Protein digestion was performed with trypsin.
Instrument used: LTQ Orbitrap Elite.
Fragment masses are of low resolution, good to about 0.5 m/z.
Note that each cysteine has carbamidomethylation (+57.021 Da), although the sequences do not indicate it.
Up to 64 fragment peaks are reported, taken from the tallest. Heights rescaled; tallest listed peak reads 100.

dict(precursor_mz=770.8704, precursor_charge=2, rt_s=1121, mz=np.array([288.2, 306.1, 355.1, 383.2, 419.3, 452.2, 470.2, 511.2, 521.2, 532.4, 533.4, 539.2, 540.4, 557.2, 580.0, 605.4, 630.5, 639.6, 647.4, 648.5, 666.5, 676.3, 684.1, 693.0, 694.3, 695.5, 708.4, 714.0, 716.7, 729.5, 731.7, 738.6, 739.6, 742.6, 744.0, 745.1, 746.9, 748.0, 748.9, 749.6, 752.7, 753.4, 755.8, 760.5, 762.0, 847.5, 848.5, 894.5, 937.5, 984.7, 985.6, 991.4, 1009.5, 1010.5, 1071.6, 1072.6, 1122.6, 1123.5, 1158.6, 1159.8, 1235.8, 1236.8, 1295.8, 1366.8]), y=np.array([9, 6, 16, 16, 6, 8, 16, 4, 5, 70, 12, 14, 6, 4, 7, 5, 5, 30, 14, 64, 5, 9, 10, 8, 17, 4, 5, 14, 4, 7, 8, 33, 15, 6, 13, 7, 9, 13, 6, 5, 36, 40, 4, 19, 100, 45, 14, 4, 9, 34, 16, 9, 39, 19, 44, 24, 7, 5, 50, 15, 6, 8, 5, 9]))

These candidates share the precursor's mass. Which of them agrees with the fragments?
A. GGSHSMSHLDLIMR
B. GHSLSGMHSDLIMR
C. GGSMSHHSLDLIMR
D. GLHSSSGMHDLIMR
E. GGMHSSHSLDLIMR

E
In terms of matched b and y ions, the counts are 15 for A, 13 for B, 17 for C, 11 for D and 24 for E.

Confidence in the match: 0.99
Ions assigned:
  762.0 parent-H2O++
  532.4 y4
  648.5 y11++
  1158.6 y10
  847.5 y7
  1071.6 y9
  1009.5 b10
  984.7 y8
  639.6 y11-H2O++
  1072.6 y9 iso1
  760.5 y6
  1010.5 b10 iso1
  694.3 b7
  985.6 y8 iso1
  470.2 b5
  383.2 b4
  355.1 a4
  1159.8 y10 iso1
  848.5 y7 iso1
  714.0 y12++
  647.4 y5
  539.2 b6-H2O
  533.4 y4 iso1
  684.1 b13++
  288.2 y2-H2O
  676.3 b7-H2O
  1366.8 b13
  991.4 b10-H2O
  452.2 b5-H2O
  580.0 y10++
  1122.6 b11
  419.3 y3
  306.1 y2
  540.4 b6-H2O iso1
  1235.8 b12
  630.5 y5-NH3
  1295.8 y11
  1123.5 b11 iso1
  557.2 b6
  894.5 b9